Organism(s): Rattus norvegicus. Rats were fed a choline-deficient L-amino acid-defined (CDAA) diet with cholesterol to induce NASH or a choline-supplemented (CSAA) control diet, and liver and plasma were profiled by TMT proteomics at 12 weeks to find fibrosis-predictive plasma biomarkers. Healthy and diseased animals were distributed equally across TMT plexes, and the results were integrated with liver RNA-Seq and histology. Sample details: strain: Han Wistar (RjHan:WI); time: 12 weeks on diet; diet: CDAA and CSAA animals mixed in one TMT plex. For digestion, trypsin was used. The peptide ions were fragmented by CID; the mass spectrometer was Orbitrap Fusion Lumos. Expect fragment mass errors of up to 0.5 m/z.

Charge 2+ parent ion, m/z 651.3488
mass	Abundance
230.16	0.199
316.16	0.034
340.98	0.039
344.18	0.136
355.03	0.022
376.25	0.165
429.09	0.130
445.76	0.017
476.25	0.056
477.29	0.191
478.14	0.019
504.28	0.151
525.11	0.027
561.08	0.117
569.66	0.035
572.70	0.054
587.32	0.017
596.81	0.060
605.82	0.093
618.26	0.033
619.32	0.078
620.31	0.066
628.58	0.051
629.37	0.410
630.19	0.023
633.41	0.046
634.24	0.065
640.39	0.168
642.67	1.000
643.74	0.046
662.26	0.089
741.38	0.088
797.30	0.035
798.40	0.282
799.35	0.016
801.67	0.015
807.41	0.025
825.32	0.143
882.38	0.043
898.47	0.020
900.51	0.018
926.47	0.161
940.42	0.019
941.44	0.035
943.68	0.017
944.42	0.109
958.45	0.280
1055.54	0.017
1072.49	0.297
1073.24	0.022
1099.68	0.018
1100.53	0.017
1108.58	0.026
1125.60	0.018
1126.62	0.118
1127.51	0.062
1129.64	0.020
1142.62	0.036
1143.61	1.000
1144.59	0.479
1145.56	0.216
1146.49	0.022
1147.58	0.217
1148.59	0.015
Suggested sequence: (+229.16)-NC(+57.02)GTYTK(+229.16) (99%)
Modified residues: a TMT 6/10/11-plex tag on the N-terminus, carbamidomethylation on C2 and a TMT 6/10/11-plex tag on K7
Formula: C50[13C]8H94N12[15N]2O17S
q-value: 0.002
Order not shown by the fragments: none
Fragment matches: 316.16 = a1, 344.18 = b1, 376.25 = y1, 476.25 = a2, 477.29 = y2, 478.14 = y2 iso1, 504.28 = b2, 634.24 = a4, 640.39 = y3, 642.67 = prec-H2O++, 662.26 = b4, 741.38 = y4, 797.30 = a5, 798.40 = y5, 799.35 = y5 iso1, 807.41 = b5-H2O, 825.32 = b5, 926.47 = b6, 940.42 = y6-H2O, 941.44 = y6-NH3, 958.45 = y6